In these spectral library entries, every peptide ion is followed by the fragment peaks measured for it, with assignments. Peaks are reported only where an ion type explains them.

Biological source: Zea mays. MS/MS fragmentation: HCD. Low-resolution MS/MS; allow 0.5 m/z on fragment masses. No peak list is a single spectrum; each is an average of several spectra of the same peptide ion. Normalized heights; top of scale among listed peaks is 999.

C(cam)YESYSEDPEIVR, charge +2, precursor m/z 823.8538
```
133.03 <102> [a1]
136.18 <127> [Imm-Y]
175.11 <142> [y1]
274.09 <68> [y2]
296.01 <784> [a2]
324.06 <243> [b2]
387.24 <84> [y3]
435.10 <44> [b3-H2O]
453.03 <250> [b3]
454.08 <58> [b3 M+1]
522.15 <85> [b4-H2O]
540.16 <57> [b4]
596.36 <43> [y5-NH3]
613.32 <999> [y5]
614.28 <348> [y5 M+1]
685.26 <30> [b5-H2O]
728.30 <97> [y6]
729.38 <54> [y6 M+1]
857.38 <71> [y7]
858.43 <48> [y7 M+1]
944.44 <334> [y8]
945.41 <159> [y8 M+1]
1107.46 <139> [y9]
1108.43 <93> [y9 M+1]
1194.53 <279> [y10]
1195.50 <195> [y10 M+1]
1305.59 <31> [y11-H2O]
1306.59 <50> [y11-NH3]
1323.56 <196> [y11]
1324.57 <170> [y11 M+1]
```
How sure: near certain, 99%

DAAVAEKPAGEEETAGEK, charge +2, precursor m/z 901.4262
```
129.06 <361> [y1-H2O]
147.12 <111> [y1]
159.10 <106> [a2]
186.95 <204> [b2]
240.05 <118> [b3-H2O]
258.01 <575> [b3]
329.18 <189> [a4]
333.11 <138> [y3]
357.04 <269> [b4]
400.14 <75> [a5]
404.15 <80> [y4]
428.14 <199> [b5]
505.22 <141> [y5]
557.27 <128> [b6]
623.38 <135> [y12^2]
634.20 <94> [y6]
746.24 <69> [y7-NH3]
772.85 <111> [y15^2]
782.46 <55> [b8]
808.49 <61> [y16^2]
843.85 <75> [y17^2]
949.34 <123> [y9]
1020.41 <111> [y10]
1099.39 <101> [y11-H2O]
1117.45 <999> [y11]
1118.49 <288> [y11 M+1]
1245.48 <148> [y12]
1374.65 <116> [y13]
1445.67 <149> [y14]
1446.81 <66> [y14 M+1]
```
How sure: near certain, 99%

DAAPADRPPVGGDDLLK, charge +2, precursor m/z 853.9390
```
355.20 <120> [b4]
697.37 <308> [b7]
716.70 <260> [y14-H2O^2]
717.48 <244> [y7]
794.46 <154> [b8]
796.70 <816> [y16^2]
990.58 <173> [b10]
1010.64 <408> [y10]
1011.66 <153> [y10 M+1]
1166.78 <225> [y11]
1167.75 <95> [y11 M+1]
1219.65 <395> [b13]
1334.68 <999> [b14]
1335.69 <462> [b14 M+1]
1532.88 <166> [a16]
1560.92 <400> [b16]
1561.86 <192> [b16 M+1]
```
How sure: near certain, 99%